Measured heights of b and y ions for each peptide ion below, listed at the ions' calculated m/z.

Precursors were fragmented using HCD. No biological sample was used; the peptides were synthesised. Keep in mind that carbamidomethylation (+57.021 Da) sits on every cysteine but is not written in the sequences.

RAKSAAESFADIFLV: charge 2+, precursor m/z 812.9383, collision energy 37
231.170	11	y2
401.214	8	b8^2
474.749	11	b9^2
510.267	6	b10^2
514.310	4	b5
567.781	100	b11^2
585.347	7	b6
624.323	7	b12^2
714.389	20	b7
801.421	8	b8
948.490	5	b9
1019.527	6	b10
1134.554	72	b11
1247.638	11	b12
1394.706	5	b13

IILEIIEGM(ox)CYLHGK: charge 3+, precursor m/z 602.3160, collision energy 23
204.134	3	y2
227.175	25	b2
340.259	3	b3
341.193	2	y3
469.302	4	b4
491.218	2	y8^2
555.739	2	y9^2
582.386	1	b5
612.281	6	y10^2
668.823	12	y11^2
733.344	17	y12^2
789.886	100	y13^2
846.428	12	y14^2
981.428	3	y8
1110.471	3	y9
1223.555	1	y10

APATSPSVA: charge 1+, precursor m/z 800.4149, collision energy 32
169.097	24	b2
189.123	8	y2
240.134	15	b3
276.155	6	y3
341.182	16	b4
373.208	100	y4
428.214	43	b5
460.240	29	y5
525.267	6	b6
561.288	4	y6
612.299	9	b7
711.367	19	b8
729.378	11	y8

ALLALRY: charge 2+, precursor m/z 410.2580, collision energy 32
182.081	4	y1
185.128	29	b2
298.213	4	b3
338.182	4	y2
451.266	20	y3
522.303	68	y4
635.388	100	y5
748.472	5	y6

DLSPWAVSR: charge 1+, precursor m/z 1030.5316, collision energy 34
175.119	29	y1
229.118	3	b2
262.151	7	y2
316.150	5	b3
361.219	5	y3
413.203	5	b4
432.257	8	y4
599.282	7	b5
618.336	2	y5
670.320	22	b6
715.389	16	y6
769.388	9	b7
802.421	8	y7
856.420	2	b8
915.505	100	y8

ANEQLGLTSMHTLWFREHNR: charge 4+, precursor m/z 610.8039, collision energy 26
175.119	6	y1
186.087	27	b2
315.130	13	b3
443.188	4	b4
522.760	1	y7^2
538.597	8	y12^3
556.273	6	b5
572.279	23	y13^3
579.302	2	y8^2
609.974	9	y14^3
628.981	93	y15^3
629.317	100	b16^3
629.826	7	y9^2
666.676	55	y16^3
698.355	26	y10^2
698.848	9	b13^2
709.362	15	y17^3
752.376	13	y18^3
756.032	5	b19^3
763.875	7	y11^2
790.390	3	y19^3
807.391	16	y12^2
857.915	30	y13^2
858.433	28	y6
914.458	6	b9
942.968	26	y15^2
943.473	23	b16^2
999.510	10	y16^2

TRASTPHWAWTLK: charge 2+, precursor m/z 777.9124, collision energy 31
147.113	20	y1
258.156	6	b2
260.197	23	y2
307.666	2	b6^2
329.193	3	b3
361.245	32	y3
376.196	31	b7^2
416.225	3	b4
469.236	41	b8^2
504.754	100	b9^2
517.273	22	b5
547.324	33	y4
570.303	2	y9^2
597.794	24	b10^2
614.326	3	b6
618.361	26	y5
648.318	38	b11^2
704.860	17	b12^2
727.389	4	y12^2
751.385	51	b7
804.440	16	y6
937.464	24	b8
941.499	3	y7
1008.501	29	b9
1038.552	13	y8
1139.600	1	y9
1194.580	14	b10
1295.628	9	b11
1297.669	8	y11
1408.712	4	b12

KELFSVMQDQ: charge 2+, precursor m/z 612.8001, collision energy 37
147.076	100	y1
258.145	12	b2
262.103	56	y2
371.229	14	b3
390.162	6	y3
518.297	13	b4
605.329	11	b5
704.398	38	b6
835.438	23	b7

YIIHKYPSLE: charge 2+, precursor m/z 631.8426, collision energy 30
148.060	30	y1
261.145	32	y2
277.155	100	b2
348.177	4	y3
390.239	7	b3
409.732	2	b6^2
437.227	67	y7^2
445.229	51	y4
458.258	4	b7^2
493.769	92	y8^2
501.774	19	b8^2
527.298	19	b4
550.311	16	y9^2
558.316	27	b9^2
608.293	34	y5
655.393	24	b5
736.388	50	y6
818.456	30	b6
873.446	72	y7
915.509	4	b7
986.531	50	y8
1002.541	10	b8
1115.625	7	b9

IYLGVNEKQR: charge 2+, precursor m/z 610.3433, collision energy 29
175.119	9	y1
277.155	76	b2
303.178	5	y2
337.683	4	y5^2
387.217	4	y6^2
390.239	6	b3
415.728	28	y7^2
431.272	9	y3
447.260	5	b4
472.270	97	y8^2
553.801	66	y9^2
560.315	6	y4
674.358	38	y5
773.426	15	y6
830.448	100	y7
943.532	99	y8
1106.595	15	y9

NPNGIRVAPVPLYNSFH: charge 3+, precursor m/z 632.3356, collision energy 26
156.077	51	y1
212.103	7	b2
303.145	4	y2
326.680	6	b6^2
376.214	9	b7^2
390.177	4	y3
411.733	32	b8^2
439.214	100	y7^2
460.259	34	b9^2
504.220	6	y4
509.793	17	b10^2
537.274	2	y9^2
558.320	2	b11^2
614.862	2	b12^2
667.283	26	y5
696.393	2	b13^2
751.421	2	b7
780.367	12	y6
785.430	11	y14^2
822.458	18	b8
842.452	10	y15^2
877.420	75	y7
976.489	2	y8
1018.579	33	b10
1073.542	9	y9

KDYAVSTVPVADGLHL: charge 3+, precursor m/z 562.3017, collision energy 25
132.102	6	y1
269.161	4	y2
289.153	2	b5^2
383.193	2	b7^2
411.229	100	y8^2
432.727	1	b8^2
439.266	4	y4
460.764	2	y9^2
478.230	2	b4
481.253	4	b9^2
554.293	5	y5
577.298	6	b5
625.330	16	y6
664.330	2	b6
724.399	5	y7
765.378	23	b7
821.452	62	y8
864.446	31	b8